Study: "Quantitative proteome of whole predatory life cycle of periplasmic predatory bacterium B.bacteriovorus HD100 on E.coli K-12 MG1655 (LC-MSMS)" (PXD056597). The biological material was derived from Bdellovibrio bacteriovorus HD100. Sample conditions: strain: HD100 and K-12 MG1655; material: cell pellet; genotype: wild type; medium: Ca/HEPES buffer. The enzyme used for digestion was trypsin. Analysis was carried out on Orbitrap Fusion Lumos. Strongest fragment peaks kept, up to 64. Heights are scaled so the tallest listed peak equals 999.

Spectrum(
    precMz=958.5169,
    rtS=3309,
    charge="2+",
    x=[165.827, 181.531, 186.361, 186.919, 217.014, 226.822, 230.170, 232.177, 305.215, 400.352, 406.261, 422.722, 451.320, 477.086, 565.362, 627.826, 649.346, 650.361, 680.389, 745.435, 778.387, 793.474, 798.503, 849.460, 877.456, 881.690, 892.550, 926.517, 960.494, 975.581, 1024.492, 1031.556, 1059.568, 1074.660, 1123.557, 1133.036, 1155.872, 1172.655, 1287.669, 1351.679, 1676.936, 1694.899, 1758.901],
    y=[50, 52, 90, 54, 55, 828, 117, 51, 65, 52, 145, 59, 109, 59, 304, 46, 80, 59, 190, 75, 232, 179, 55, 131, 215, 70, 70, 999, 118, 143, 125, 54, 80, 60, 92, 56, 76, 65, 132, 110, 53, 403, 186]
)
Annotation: {"451.320": "y(1) +K(tmtpro)", "565.362": "y(2) +N", "680.389": "y(3) +D", "793.474": "y(4) +I", "892.550": "y(5) +V", "406.261": "b(1) +(tmtpro)-T", "649.346": "b(3) +NE", "778.387": "b(4) +E", "877.456": "b(5) +V", "1024.492": "b(6) +M(ox)", "1123.557": "b(7) +V", "1351.679": "b(9) +ID", "975.581": "y(6)-CH4SO", "960.494": "b(6)-CH4SO", "1059.568": "b(7)-CH4SO", "1287.669": "b(9)-CH4SO", "849.460": "a(5)", "926.517": "p-CH4SO^2", "305.215": "cleaved tag"}
First choice: (tmtpro)-TNEEVM(ox)VIDNK(tmtpro) [99%]
Theoretical neutral mass: 1915.0218 Da
Precursor mass error: -1.3 ppm
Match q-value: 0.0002
Protein: Putative regulator for granula-associated protein (Bd0223, Q6MR75)
Taxon: Bdellovibrio bacteriovorus
Precursor neutral mass: 1915.019 Da
Residues whose order the peaks leave open: N2-E3